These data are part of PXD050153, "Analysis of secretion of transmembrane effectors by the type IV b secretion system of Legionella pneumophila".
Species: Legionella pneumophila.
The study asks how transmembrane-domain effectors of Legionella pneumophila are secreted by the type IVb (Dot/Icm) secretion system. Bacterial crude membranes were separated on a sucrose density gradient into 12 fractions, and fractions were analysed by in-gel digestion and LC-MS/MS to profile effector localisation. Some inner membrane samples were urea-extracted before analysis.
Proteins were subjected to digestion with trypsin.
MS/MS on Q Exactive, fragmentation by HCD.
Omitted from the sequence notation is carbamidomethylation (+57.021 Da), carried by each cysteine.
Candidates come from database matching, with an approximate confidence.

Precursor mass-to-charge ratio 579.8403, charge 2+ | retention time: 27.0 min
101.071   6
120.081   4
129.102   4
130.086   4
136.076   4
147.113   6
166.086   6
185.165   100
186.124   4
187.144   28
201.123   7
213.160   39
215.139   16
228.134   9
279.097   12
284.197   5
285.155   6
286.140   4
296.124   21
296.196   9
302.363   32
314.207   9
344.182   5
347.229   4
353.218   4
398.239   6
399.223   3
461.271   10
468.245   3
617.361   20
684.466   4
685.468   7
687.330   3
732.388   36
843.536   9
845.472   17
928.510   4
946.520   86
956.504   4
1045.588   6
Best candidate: IVTLDGVNSIK
Assignment confidence: very strong
Chemical formula: C51H91N13O17
Calculated mass: 1157.6656 Da
Precursor error: +0.4 ppm
Explained intensity: 72%
Backbone bonds with an ion: 8 of 10
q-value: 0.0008
Order taken from the database: G6-V7, S9-I10
Ion assignments:
- y1 +K, 147.11
- y3 +SI, 347.23
- y4 +N, 461.27
- y6 +GV, 617.36
- y7 +D, 732.39
- y8 +L, 845.47
- y9 +T, 946.52
- y10 +V, 1045.59
- b2 +IV, 213.16
- b3 +T, 314.21
- y1-H2O, 129.10
- y1-NH3, 130.09
- y9-H2O, 928.51
- b3-H2O, 296.20
- a2, 185.17
- TL-CO internal, 187.14
- VT internal, 201.12
- TL internal, 215.14
- LDG internal, 286.14